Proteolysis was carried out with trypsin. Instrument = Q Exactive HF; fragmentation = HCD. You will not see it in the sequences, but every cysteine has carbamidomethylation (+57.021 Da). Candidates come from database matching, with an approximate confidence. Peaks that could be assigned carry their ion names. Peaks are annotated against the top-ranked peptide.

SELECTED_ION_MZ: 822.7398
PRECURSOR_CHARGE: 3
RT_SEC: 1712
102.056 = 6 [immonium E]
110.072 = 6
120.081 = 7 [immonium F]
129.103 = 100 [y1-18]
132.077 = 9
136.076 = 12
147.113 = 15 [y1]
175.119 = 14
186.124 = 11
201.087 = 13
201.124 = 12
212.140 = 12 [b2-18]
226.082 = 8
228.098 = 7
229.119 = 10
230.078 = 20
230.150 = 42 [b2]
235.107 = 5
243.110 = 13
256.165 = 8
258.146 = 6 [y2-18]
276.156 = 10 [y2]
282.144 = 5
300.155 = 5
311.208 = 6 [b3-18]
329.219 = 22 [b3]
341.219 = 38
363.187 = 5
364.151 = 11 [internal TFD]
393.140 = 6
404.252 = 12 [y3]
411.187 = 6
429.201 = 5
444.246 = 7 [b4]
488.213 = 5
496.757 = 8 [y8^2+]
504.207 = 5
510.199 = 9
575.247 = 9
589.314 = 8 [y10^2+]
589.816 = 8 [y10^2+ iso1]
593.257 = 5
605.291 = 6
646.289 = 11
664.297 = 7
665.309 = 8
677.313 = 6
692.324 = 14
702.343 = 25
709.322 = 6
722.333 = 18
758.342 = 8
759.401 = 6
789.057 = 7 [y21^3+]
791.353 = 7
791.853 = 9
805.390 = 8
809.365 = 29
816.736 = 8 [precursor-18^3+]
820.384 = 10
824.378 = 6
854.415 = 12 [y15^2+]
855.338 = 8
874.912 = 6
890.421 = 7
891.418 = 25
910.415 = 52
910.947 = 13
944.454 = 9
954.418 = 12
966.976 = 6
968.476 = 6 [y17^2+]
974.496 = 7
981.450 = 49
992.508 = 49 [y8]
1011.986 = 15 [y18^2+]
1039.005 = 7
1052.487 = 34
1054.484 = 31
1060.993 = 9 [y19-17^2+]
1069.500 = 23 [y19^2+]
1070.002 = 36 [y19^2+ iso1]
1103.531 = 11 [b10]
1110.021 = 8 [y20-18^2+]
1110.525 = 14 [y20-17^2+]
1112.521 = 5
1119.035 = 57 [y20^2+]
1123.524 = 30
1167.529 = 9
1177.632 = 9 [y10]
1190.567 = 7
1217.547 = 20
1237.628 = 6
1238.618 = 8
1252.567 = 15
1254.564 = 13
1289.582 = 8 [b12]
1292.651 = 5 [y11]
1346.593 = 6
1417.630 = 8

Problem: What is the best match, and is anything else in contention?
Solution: TKVDSDITNEADGKPQTFDKEK
Estimated confidence: very strong
Could also be: none